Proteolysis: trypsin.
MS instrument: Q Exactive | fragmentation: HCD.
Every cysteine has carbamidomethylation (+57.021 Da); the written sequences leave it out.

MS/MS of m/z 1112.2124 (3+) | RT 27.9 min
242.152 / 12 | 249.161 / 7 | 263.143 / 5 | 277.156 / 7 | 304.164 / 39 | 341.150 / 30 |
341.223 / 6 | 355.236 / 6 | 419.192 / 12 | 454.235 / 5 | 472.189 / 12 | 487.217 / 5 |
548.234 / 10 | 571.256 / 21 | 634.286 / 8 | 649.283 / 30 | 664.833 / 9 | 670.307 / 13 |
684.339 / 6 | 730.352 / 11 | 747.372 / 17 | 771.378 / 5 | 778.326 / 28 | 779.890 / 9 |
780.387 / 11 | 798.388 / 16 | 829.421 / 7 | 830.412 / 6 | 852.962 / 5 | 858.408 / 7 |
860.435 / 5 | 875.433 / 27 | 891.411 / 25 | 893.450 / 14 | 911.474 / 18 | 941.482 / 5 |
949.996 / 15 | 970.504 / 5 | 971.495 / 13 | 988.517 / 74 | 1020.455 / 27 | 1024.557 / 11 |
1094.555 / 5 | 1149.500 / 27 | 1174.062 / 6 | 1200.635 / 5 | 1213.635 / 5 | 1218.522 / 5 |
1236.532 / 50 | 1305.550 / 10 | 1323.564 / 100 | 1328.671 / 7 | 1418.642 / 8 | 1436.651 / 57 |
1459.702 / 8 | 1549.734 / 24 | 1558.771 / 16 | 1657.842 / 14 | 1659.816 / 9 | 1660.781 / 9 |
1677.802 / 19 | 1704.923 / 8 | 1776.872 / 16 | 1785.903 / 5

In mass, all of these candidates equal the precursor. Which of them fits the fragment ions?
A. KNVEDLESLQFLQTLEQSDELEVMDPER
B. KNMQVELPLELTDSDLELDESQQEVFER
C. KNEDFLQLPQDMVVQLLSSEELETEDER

Candidate C: KNEDFLQLPQDMVVQLLSSEELETEDER.

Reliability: 99%
Ions assigned: y2 304.16, y3 419.19, y4 548.23, y5 649.28, y6 778.33, y7 891.41, y8 1020.46, y9 1149.50, y10 1236.53, y11 1323.56, y12 1436.65, y13 1549.73, y14 1677.80, y15 1776.87, y20++ 1174.06, b4 487.22, b5 634.29, b6 747.37, b7 875.43, b8 988.52, b10 1213.64, b11 1328.67, b11++ 664.83, b12 1459.70, b12++ 730.35, b13 1558.77, b13++ 779.89, b14 1657.84, b14++ 829.42, b15 1785.90, b15++ 893.45, b16++ 950.00, y10-H2O 1218.52, y11-H2O 1305.55, y12-H2O 1418.64, y14-NH3 1660.78, b7-NH3 858.41, b8-H2O 970.50, b8-NH3 971.50, b13-NH3++ 771.38, b16-NH3++ 941.48, internal LQ 242.15, internal PQD 341.15, internal VQL 341.22, internal LQL 355.24, internal LPQD 454.24, internal PQDM 472.19, internal PQDMV 571.26, b13++ M+1 780.39